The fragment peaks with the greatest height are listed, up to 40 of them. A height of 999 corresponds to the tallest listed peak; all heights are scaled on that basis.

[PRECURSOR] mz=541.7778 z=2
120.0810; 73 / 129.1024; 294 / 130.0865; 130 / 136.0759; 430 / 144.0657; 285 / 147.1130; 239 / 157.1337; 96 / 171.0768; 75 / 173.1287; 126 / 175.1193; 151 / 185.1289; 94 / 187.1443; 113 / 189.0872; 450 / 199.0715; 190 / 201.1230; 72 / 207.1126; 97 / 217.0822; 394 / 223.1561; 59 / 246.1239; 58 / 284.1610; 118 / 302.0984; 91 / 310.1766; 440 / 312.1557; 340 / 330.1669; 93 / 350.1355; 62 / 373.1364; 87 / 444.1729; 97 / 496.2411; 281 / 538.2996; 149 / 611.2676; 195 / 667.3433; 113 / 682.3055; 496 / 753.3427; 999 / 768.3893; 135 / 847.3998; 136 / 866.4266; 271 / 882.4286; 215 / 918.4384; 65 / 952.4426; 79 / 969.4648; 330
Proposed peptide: ISNTEYTVR (0.99)
Chemical formula: C46H75N13O17; Mass error: +0.6 ppm; Share of listed intensity explained: 22%; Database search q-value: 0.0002
Peak labels: 136.0759 is immonium Y; 969.4648 is y8; 882.4286 is y7; 175.1193 is y1; 538.2996 is y4; 768.3893 is y6; 173.1287 is a2; 667.3433 is y5; 952.4426 is y8-17; 201.1230 is b2

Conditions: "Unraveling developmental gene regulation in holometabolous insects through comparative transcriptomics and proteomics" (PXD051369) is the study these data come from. Derived from Bombyx mori. Experimental condition: material: whole animal; time: egg, freshly laid (white); stage: egg. The peptides result from digestion with trypsin. Measured on Orbitrap Exploris 480 (HCD).